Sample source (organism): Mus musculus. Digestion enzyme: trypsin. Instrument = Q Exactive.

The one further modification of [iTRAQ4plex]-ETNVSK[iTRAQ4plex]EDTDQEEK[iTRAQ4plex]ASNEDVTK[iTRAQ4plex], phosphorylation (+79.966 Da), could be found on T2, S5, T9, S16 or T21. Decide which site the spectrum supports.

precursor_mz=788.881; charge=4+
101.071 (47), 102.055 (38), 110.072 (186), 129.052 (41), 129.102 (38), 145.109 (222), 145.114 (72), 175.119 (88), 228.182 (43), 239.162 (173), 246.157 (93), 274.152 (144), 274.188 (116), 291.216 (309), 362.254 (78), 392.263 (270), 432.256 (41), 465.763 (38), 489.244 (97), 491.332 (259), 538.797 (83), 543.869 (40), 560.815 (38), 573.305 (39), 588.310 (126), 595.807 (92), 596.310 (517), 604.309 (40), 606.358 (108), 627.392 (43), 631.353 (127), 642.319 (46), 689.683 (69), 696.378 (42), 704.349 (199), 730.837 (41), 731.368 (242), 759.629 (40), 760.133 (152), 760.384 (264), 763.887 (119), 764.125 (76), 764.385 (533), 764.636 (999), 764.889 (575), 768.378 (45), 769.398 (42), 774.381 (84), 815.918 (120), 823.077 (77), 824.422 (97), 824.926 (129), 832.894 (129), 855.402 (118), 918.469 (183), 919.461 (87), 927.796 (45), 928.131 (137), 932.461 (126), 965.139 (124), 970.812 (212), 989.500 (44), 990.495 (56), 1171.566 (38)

Fits S16, not T21: y2 at 392.263, y3 at 491.332 and y4 at 606.358. The ions b10++ at 704.349, b11++ at 768.378 and b12++ at 832.894 fit S16 and not T9. Judged by b8++ at 596.310, b10++ at 704.349 and b12++ at 832.894, the fit is to S16 and not to S5. Modification site S16, peptide [iTRAQ4plex]-ETNVSK[iTRAQ4plex]EDTDQEEK[iTRAQ4plex]AS[Phospho]NEDVTK[iTRAQ4plex].

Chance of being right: 99%
Peak labels:
101.071: Imm-Q
102.055: Imm-E
145.109: cleaved tag
246.157: a1
274.152: b1
274.188: y1-NH3
291.216: y1
392.263: y2
465.763: b6-NH3++
489.244: b3
491.332: y3
538.797: b7++
588.310: b4
596.310: b8++
604.309: internal SK[iTRAQ4plex]ED
606.358: y4
631.353: y9-H3PO4++
704.349: b10++
764.385: p-H3PO4++++
764.636: p-H3PO4++++ iso1
764.889: p-H3PO4++++ iso2
768.378: b11++
824.422: y12-H3PO4++
824.926: y12-H3PO4++ iso1
832.894: b12++
918.469: y7-H3PO4
932.461: y14-H3PO4++
989.500: y8-H3PO4